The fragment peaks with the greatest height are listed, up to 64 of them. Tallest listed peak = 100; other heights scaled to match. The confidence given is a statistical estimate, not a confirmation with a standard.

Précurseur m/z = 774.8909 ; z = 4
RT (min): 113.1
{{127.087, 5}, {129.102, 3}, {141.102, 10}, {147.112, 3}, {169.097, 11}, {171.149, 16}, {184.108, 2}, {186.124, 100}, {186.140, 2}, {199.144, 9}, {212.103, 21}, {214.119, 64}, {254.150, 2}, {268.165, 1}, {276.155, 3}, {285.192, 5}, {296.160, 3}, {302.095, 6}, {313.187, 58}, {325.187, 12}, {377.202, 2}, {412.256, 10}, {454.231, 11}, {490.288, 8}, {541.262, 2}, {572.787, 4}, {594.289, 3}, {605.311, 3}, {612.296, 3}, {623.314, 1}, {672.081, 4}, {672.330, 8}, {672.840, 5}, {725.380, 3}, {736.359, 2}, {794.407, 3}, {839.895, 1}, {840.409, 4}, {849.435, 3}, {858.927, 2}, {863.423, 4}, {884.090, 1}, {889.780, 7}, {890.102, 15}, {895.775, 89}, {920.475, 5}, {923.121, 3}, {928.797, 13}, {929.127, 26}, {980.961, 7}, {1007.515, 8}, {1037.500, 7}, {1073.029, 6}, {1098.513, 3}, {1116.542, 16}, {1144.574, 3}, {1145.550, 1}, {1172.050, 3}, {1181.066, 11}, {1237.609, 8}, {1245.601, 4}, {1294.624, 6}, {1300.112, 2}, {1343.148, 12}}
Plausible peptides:
1. NVVVPNLESAIDEEKDVTHSALMDLTEK (high)
PTMs: none
Calculated mass: 3095.5333 Da
Error: +0.4 ppm
Intensity explained: 86%
Backbone bonds with an ion: 24 of 27
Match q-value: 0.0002
Measured neutral mass: 3095.534 Da
Order not shown by the fragments: N1-V2, D12-E13, K15-D16
Peak labels:
147.112  y(1)
276.155  y(2)
377.202  y(3)
490.288  y(4)
605.311  y(5)
736.359  y(6)
849.435  y(7)
920.475  y(8)
1007.515  y(9)
1144.574  y(10)
572.787  y(10)^2
1245.601  y(11)
623.314  y(11)^2
672.840  y(12)^2
794.407  y(14)^2
858.927  y(15)^2
980.961  y(17)^2
1037.500  y(18)^2
1073.029  y(19)^2
1116.542  y(20)^2
1181.066  y(21)^2
1237.609  y(22)^2
1294.624  y(23)^2
863.423  y(23)^3
1343.148  y(24)^2
895.775  y(24)^3
928.797  y(25)^3
214.119  b(2)
313.187  b(3)
412.256  b(4)
129.102  y(1)-H2O
1172.050  y(21)-H2O^2
296.160  b(3)-NH3
186.124  a(2)
285.192  a(3)
171.149  internal VV-CO
184.108  internal PN-CO
199.144  internal VV
212.103  internal PN
325.187  internal PNL
454.231  internal PNLE
541.262  internal PNLES
612.296  internal PNLESA
929.127  y(25)^3 M+1

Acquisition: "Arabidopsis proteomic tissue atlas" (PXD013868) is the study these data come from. The sample was prepared from Arabidopsis thaliana. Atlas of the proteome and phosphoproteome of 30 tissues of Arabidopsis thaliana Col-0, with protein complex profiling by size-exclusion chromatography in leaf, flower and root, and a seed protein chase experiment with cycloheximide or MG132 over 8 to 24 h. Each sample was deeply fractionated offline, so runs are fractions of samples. Conditions of this sample: strain: Columbia-0; genotype: wild type. Proteolytic enzyme: trypsin. The instrument in this experiment was Q Exactive HF; ions were fragmented by HCD.